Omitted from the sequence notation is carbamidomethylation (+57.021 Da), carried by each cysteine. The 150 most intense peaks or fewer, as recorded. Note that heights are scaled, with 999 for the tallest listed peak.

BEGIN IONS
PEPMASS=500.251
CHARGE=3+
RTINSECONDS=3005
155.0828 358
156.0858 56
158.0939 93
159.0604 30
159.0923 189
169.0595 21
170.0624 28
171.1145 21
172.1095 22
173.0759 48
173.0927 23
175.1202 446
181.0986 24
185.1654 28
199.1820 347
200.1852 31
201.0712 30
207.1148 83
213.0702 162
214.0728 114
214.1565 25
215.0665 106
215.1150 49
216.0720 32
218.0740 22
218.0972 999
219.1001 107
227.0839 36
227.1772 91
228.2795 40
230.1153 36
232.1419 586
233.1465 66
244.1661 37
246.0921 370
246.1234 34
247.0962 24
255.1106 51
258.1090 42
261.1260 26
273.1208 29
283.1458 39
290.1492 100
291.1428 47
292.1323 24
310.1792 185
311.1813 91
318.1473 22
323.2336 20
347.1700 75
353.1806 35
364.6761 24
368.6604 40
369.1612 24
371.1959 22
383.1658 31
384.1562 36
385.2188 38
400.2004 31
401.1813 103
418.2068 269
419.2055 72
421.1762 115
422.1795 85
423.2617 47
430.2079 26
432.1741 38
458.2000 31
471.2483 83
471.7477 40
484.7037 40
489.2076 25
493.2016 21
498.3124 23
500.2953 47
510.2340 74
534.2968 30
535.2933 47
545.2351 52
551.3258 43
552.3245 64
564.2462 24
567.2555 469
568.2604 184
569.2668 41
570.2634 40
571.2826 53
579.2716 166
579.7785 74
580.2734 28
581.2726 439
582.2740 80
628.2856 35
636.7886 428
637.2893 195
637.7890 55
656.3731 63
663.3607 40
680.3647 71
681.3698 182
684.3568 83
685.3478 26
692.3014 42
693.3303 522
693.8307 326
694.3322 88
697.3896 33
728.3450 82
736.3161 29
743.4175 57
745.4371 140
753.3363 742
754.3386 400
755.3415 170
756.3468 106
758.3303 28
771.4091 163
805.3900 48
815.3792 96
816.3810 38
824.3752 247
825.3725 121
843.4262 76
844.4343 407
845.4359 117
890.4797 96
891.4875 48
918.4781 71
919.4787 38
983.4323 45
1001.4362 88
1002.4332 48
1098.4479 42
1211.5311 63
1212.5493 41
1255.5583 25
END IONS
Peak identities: 175.1202 = y1, 290.1492 = y2, 418.2068 = y3, 581.2726 = y4, 291.1428 = y4²⁺, 728.3450 = y5, 364.6761 = y5²⁺, 815.3792 = y6, 1001.4362 = y8, 579.2716 = y9²⁺, 636.7886 = y10²⁺, 693.3303 = y11²⁺, 227.1772 = b2, 498.3124 = b4, 684.3568 = b6, 771.4091 = b7, 918.4781 = b8, 158.0939 = y1-NH3, 273.1208 = y2-NH3, 400.2004 = y3-H2O, 401.1813 = y3-NH3, 564.2462 = y4-NH3, 983.4323 = y8-H2O, 1255.5583 = y10-NH3, 628.2856 = y10-NH3²⁺, 199.1820 = a2, 890.4797 = a8, 421.1762 = internal GESF, 430.2079 = internal RGES, 458.2000 = internal DRGE, 200.1852 = a2 M+1, 579.7785 = y9²⁺ M+1, 582.2740 = y4 M+1, 637.2893 = y10²⁺ M+1, 637.7890 = y10²⁺ M+2, 693.8307 = y11²⁺ M+1, 694.3322 = y11²⁺ M+2, 816.3810 = y6 M+1, 891.4875 = a8 M+1, 919.4787 = b8 M+1, 1002.4332 = y8 M+1
Proposed sequence: IIDRGESFYQDR, probability 0.99
Intensity explained: 35% | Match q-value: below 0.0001 | Species: Bombyx mori | Neutral mass: 1497.731 Da | Residues the ladder does not order: G5-E6
Probable co-eluting peptide: GPYEQIYK, 2+, precursor 499.26. Ions: 155.0828 = b2, 310.1792 = y2, 318.1473 = b3, 423.2617 = y3, 551.3258 = y4, 680.3647 = y5, 843.4262 = y6

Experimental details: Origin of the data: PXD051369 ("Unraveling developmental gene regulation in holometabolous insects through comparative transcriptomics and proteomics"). Sample origin: Bombyx mori. Experimental condition: material: whole animal; time: egg, freshly laid (white); stage: egg. Peptides were generated by digestion with trypsin. The fragmentation method was HCD, and the measurements were made on Orbitrap Exploris 480.